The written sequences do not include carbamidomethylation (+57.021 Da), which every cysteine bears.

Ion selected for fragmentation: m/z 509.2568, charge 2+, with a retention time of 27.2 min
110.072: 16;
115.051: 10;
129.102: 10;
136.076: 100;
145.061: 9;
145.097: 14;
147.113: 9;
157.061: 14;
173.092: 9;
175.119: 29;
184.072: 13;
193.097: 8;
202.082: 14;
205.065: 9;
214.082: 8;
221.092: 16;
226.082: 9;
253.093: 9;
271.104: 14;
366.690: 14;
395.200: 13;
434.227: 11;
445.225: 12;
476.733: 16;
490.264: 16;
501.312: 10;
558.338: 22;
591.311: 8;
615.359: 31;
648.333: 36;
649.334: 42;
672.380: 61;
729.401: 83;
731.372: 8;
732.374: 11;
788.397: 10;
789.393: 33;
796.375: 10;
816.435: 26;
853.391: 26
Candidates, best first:
1. GGSSGGGGGGIVR | confident
Modified residues: none; Chemical formula: C39H68N16O16; Theoretical neutral mass: 1016.4999 Da; Matched intensity: 38%; Backbone bonds with an ion: 8 of 12; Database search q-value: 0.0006; Protein: ATP-dependent RNA helicase DDX42 (DDX42, Q5F485); Position in protein: 814-826; Species: Gallus gallus; Measured neutral mass: 1016.499 Da; Residues whose order the peaks leave open: G9-V12
Annotated peaks: b2 = 115.051 | y1 = 175.119 | b3-H2O = 184.072 | b3 = 202.082 | b4-H2O = 271.104 | y5 = 501.312 | y6 = 558.338 | y7 = 615.359 | y8 = 672.380 | y9 = 729.401 | y10 = 816.435

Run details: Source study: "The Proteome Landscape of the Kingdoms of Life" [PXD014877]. Experimental condition: organism: Gallus gallus; fraction: high-pH fraction 7. Digestion protease: trypsin. For these measurements the instrument was Q Exactive and fragmentation was done by HCD.